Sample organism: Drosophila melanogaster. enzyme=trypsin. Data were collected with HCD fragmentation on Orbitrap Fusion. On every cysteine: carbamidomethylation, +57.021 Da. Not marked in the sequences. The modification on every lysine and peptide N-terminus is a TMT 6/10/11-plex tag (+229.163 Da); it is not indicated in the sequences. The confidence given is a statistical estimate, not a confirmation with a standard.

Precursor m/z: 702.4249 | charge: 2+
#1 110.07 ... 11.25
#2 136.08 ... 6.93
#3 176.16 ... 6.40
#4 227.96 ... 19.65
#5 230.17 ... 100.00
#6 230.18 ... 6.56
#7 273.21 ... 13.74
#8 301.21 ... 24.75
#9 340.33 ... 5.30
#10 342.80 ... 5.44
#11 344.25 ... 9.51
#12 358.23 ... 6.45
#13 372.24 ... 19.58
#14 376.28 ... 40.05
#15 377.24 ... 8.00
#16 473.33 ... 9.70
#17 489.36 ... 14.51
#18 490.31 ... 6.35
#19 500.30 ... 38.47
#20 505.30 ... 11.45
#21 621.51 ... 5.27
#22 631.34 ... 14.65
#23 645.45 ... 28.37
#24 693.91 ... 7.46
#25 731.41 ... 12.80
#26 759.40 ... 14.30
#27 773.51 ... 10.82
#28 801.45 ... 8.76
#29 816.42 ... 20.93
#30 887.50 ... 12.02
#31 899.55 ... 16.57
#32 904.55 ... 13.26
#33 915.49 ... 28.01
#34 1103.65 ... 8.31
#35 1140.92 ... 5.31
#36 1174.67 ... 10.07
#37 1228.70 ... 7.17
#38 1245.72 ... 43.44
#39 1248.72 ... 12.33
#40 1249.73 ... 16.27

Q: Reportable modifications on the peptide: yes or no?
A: No, none.

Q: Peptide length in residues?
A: Residues: 9.

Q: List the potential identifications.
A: AAQMQGVLK - very strong

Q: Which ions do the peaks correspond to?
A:
230.17,whole tag
273.21,a1
301.21,b1
344.25,a2
372.24,b2
376.28,y1
489.36,y2
500.30,b3
631.34,b4
645.45,y4
693.91,parent-NH3^2
731.41,a5
759.40,b5
773.51,y5
816.42,b6
887.50,a7
904.55,y6
915.49,b7
1103.65,y8

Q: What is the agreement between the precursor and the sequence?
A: That is an error of -1.4 ppm, since the calculated m/z is 702.4259.

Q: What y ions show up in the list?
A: y1, y2, y4, y5, y6 and y8.